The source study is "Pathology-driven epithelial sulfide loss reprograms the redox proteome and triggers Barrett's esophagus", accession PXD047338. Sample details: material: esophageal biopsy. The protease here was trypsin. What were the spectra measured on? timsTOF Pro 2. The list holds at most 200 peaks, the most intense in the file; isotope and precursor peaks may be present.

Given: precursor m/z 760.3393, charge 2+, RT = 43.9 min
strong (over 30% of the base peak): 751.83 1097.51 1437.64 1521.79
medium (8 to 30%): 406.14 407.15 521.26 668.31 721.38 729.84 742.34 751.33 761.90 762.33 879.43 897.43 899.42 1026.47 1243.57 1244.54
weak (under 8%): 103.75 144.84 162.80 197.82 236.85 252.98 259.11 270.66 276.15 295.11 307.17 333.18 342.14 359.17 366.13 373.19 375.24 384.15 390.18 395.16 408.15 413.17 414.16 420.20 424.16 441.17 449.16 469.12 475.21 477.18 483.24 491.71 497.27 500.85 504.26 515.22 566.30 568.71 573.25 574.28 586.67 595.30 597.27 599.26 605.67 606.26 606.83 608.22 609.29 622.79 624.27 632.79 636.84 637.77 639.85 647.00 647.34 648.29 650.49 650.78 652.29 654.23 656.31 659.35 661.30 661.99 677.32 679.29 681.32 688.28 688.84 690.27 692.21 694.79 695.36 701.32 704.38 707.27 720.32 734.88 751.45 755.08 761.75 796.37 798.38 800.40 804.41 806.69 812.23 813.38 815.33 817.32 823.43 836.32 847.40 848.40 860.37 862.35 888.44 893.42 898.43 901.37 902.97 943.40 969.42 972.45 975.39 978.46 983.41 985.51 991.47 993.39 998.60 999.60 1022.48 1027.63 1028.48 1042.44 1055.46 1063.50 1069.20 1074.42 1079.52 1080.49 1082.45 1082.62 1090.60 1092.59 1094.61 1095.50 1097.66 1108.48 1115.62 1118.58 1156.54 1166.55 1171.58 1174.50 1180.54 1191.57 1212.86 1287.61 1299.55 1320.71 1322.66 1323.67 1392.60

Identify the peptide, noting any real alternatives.
QFM[Oxidation]AETQFTSGEK (confidence 99%)

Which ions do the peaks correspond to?
y2 at 276.15 | y3 at 333.18 | y4 at 420.20 | y5 at 521.26 | y6 at 668.31 | y7 at 796.37 | y8 at 897.43 | y9 at 1026.47 | y10 at 1097.51 | y11²⁺ at 622.79 | b11 at 1244.54 | y7-NH3²⁺ at 390.18 | y8-H2O at 879.43 | y10-H2O at 1079.52 | y10-NH3 at 1080.49 | y11-CH4SO at 1180.54 | b2-NH3 at 259.11 | b3-CH4SO at 359.17 | b3-NH3 at 406.14 | b4-NH3 at 477.18 | b6-NH3 at 707.27 | b9-H2O at 1082.45 | prec-H2O²⁺ at 751.33 | prec-NH3²⁺ at 751.83 | y8+i at 898.43

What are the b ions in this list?
b11.

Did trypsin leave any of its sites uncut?
Zero.

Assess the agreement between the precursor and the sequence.
Calculation gives m/z 760.3403, hence an error of -1.3 ppm.